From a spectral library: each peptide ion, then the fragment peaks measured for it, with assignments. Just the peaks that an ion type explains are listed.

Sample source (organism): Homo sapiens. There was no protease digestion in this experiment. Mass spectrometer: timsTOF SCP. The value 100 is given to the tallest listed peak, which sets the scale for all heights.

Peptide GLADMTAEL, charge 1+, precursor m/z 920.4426
302.14(12%) (int. TAE)
339.17(6%) (b4-H2O)
357.18(47%) (b4)
419.16(7%) (int. ADMT)
433.18(10%) (int. MTAE)
433.22(7%) (y4)
460.22(12%) (a5)
488.22(60%) (b5)
561.28(22%) (a6)
564.27(16%) (y5)
571.25(21%) (b6-H2O)
589.27(74%) (b6)
632.31(16%) (a7)
642.29(100%) (b7-H2O)
660.30(64%) (b7)
771.34(59%) (b8-H2O)
789.35(83%) (b8)
902.43(33%) (prec-H2O)
Confidence: 99%